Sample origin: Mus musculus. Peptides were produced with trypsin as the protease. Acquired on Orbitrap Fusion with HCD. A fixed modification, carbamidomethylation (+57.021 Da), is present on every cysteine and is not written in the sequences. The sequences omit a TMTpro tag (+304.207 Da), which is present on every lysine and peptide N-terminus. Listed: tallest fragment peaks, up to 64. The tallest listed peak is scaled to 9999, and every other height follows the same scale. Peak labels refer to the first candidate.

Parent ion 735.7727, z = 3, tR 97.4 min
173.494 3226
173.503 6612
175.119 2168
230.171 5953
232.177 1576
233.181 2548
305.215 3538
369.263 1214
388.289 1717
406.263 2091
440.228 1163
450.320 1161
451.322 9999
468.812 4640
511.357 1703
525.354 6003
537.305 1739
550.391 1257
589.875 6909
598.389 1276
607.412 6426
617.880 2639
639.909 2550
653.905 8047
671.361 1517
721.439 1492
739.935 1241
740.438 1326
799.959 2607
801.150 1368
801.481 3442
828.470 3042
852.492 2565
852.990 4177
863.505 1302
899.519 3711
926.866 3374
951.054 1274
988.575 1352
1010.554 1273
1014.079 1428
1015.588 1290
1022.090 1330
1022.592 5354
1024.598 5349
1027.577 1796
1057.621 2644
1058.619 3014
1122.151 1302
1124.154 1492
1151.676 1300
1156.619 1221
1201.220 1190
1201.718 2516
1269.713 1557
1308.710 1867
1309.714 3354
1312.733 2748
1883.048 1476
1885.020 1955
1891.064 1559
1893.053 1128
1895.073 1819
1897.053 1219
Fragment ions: 451.32 is y1 | 653.91 is b6++ | 589.88 is b5++ | 607.41 is y3 | 525.35 is b4++ | 468.81 is b3++ | 899.52 is y5 | 305.22 is tag ion | 828.47 is b9++ | 799.96 is b8++ | 1027.58 is y6 | 1269.71 is y8 | 1010.55 is y6-NH3 | 550.39 is y2 | 1156.62 is y7 | 369.26 is b1++
Call: KQALEQYEGVK (secure, 99%)
PTMs: only the fixed ones
Backbone bonds with an ion: 8 of 10
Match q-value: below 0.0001
From protein: Switch-associated protein 70 (Swap70, Q6A028)
Order taken from the database: Q2-A3, Y7-E8